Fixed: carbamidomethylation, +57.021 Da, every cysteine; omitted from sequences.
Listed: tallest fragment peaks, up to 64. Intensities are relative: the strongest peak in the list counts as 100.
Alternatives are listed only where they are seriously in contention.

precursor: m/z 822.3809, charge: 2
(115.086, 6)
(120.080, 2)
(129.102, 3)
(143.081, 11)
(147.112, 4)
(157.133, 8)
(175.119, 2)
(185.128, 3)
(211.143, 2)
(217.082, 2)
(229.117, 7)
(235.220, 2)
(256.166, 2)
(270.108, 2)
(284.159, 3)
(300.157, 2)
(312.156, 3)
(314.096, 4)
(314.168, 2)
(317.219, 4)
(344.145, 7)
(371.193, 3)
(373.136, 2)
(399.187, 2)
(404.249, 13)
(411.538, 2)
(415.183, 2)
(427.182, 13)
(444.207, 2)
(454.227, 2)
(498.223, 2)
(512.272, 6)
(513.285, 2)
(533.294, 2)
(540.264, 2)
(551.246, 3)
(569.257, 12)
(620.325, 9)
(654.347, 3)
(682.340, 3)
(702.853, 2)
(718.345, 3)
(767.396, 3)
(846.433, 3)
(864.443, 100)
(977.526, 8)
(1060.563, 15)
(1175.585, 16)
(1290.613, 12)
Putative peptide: AALDDT(+79.97)LPFSESGLK
Probability correct: 99%
Modified residues: phosphorylation on T6 | Error: -1.1 ppm | Neutral mass: 1642.747 Da | Order taken from the database: D5-T6, G13-L14
Interpreted peaks: 115.086 a2+; 120.080 F immonium; 129.102 y1-H2O+; 143.081 b2+; 147.112 y1+; 157.133 internal AL-CO; 185.128 internal AL; 211.143 internal LP; 217.082 internal SE; 229.117 internal LD; 256.166 b3+; 300.157 internal ALD; 317.219 y3+; 344.145 internal LDD; 371.193 b4+; 404.249 y4+; 415.183 internal ALDD; 533.294 y5+; 569.257 b6-H3PO4+; 620.325 y6+; 682.340 b7-H3PO4+; 767.396 y7+; 846.433 y8-H2O+; 864.443 y8+; 977.526 y9+; 1060.563 y10-H3PO4+; 1175.585 y11-H3PO4+; 1290.613 y12-H3PO4+

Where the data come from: The origin of the sample is Xenopus tropicalis. Recorded for this sample: material: whole embryo lysate, soluble fraction; genotype: wild type; treatment: uninjected control; time: stage 10. The instrument was LTQ Orbitrap Elite.